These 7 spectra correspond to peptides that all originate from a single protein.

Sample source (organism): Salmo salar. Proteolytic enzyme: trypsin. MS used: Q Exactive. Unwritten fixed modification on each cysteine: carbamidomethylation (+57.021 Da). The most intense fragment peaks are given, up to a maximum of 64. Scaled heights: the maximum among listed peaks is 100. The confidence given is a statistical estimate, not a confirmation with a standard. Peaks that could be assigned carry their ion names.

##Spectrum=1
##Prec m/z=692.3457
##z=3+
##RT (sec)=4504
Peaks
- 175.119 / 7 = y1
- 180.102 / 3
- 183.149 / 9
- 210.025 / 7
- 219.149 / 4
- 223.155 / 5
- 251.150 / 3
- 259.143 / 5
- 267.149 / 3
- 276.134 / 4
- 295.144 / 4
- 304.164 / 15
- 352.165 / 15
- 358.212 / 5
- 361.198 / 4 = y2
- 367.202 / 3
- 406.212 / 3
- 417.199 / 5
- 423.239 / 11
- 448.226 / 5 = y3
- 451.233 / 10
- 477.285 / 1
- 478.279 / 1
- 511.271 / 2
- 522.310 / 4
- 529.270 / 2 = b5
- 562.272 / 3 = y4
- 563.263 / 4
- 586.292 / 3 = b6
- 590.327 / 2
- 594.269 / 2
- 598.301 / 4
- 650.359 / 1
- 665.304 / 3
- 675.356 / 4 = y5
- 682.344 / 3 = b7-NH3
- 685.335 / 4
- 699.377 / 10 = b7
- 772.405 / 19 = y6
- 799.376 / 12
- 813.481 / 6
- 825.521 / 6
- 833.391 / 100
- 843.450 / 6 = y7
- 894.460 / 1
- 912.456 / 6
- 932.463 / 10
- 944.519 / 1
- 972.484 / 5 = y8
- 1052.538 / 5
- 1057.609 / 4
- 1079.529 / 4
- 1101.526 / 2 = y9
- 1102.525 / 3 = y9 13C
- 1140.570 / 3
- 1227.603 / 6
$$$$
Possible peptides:
* KQNSAGIFQEEAPINSWR (high)
Further peaks fit a co-eluting peptide: HIQVTTAVSDLLNSSHQAR (3+, m/z 693.03): b2 251.150, b4 478.279, y4 511.271, y5 598.301, y6 685.335, y7 799.376, y8 912.456, b10 1052.538, y10 1140.570, y11 1227.603

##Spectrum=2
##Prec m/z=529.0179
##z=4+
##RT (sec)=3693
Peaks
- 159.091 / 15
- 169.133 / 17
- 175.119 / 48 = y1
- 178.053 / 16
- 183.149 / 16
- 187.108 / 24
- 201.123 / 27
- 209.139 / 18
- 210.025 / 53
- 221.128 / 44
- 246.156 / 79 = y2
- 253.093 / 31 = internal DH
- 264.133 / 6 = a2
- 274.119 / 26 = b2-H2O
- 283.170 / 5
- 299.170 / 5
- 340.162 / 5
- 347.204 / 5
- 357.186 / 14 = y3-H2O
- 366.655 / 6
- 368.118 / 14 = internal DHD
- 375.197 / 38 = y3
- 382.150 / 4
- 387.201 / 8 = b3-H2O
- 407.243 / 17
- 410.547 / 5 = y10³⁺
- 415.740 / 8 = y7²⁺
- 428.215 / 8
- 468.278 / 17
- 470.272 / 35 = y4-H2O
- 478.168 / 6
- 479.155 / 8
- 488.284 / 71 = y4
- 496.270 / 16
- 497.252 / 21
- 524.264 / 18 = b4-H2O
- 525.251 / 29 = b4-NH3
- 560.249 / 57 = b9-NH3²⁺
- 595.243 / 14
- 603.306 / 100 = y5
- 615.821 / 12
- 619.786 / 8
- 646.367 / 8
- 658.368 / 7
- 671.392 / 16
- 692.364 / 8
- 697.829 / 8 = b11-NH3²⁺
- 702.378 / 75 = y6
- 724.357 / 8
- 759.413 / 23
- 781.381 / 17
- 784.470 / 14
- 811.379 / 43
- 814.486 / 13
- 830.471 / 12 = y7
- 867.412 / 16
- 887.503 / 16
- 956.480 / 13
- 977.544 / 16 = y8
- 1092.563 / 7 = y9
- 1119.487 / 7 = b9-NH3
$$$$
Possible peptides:
* QYLHVQDHDFKVDLEAR (high)

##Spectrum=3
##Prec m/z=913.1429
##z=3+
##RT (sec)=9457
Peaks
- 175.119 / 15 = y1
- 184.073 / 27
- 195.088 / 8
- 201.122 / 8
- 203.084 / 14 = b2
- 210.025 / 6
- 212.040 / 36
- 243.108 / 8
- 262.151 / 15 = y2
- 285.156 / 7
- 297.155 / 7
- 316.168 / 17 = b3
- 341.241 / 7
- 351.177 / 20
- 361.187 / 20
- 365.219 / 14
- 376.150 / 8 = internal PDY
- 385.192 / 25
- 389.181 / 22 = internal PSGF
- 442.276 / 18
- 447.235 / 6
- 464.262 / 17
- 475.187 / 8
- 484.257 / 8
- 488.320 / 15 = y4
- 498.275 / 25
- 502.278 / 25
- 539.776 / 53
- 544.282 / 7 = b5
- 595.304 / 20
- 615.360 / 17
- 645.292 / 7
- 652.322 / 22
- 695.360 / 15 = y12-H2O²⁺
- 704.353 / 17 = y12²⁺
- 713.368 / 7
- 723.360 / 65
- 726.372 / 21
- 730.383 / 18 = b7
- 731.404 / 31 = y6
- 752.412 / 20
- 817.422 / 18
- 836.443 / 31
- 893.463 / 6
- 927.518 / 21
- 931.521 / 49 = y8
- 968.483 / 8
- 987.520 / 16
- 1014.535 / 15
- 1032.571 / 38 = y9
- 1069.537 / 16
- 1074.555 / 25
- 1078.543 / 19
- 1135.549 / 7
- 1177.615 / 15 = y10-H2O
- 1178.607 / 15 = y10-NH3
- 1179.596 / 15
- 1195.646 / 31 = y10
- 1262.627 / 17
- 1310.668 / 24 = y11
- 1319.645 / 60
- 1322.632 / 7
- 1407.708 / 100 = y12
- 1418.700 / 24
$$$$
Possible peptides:
* MAILDVSLPSGFVPDYTSLNELLSR (high)

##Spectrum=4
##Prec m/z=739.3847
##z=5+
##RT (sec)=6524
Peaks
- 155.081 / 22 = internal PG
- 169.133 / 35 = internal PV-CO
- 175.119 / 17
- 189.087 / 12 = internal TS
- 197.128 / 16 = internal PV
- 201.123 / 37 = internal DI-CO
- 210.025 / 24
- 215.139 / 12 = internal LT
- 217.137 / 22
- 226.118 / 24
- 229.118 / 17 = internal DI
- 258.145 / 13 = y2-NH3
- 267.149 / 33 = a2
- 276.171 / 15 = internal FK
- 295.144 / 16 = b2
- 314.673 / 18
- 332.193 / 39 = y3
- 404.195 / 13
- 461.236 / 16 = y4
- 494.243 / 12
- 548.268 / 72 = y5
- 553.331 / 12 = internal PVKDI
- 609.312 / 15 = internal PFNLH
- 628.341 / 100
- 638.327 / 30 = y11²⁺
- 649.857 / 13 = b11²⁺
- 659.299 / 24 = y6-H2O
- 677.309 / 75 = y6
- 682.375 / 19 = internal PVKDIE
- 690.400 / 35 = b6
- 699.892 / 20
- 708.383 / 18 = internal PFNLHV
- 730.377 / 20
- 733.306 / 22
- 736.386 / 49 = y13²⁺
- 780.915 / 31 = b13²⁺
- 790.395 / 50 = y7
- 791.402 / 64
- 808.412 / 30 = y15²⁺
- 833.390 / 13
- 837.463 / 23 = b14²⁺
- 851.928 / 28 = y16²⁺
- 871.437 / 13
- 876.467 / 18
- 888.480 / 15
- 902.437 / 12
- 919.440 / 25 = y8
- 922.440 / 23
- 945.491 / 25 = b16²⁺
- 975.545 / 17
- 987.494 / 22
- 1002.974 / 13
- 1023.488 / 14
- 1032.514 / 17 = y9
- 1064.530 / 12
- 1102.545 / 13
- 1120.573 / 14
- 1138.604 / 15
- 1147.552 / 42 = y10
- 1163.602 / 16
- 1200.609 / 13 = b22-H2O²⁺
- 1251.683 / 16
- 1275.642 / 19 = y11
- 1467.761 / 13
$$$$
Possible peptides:
* FFKPGLPFNLHVYLTDTSGSPVKDIEIESEGQK (high)

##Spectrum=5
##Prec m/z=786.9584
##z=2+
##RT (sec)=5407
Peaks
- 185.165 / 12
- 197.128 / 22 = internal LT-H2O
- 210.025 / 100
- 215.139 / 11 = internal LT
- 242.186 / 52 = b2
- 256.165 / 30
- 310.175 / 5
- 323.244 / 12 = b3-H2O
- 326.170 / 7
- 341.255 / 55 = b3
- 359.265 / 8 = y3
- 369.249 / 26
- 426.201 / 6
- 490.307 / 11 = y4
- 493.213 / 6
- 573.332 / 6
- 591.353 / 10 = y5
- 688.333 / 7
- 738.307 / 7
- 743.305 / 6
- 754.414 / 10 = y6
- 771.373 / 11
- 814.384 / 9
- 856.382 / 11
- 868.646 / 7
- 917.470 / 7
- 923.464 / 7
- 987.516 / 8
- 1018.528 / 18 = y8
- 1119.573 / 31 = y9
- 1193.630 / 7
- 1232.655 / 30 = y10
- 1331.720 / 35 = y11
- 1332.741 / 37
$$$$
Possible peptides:
* LKVLTTYYTMLVK (high)

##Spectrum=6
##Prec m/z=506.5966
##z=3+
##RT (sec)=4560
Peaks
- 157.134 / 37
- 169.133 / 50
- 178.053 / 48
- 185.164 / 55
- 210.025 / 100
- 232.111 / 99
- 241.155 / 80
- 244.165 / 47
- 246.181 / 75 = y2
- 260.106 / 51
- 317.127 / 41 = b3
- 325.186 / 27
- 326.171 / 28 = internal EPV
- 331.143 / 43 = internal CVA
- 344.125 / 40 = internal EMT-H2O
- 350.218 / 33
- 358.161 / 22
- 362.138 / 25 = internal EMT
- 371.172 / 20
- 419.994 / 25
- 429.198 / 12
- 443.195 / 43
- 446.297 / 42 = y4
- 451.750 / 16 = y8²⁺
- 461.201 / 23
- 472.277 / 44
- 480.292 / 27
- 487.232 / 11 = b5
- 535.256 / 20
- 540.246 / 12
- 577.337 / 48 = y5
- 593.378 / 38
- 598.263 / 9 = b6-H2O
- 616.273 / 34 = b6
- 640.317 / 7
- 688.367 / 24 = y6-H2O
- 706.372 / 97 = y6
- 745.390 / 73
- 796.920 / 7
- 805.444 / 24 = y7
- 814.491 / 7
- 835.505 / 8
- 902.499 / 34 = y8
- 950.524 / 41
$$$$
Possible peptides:
* GVCVAEPVEMTVVK (high)

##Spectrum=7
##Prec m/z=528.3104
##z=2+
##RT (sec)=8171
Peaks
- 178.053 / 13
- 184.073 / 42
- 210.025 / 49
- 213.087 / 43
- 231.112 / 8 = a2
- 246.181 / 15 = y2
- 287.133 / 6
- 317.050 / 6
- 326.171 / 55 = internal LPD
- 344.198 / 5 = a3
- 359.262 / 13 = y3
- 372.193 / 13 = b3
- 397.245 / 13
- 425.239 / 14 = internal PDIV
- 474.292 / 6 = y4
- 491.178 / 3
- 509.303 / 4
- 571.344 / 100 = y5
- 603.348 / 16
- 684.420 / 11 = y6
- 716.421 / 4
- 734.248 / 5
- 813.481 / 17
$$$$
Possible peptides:
* [Gln->pyro-Glu]-QFLLPDIVK (high)

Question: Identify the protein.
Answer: Complement C3 (LOC106569365, A0A1S3LZ12).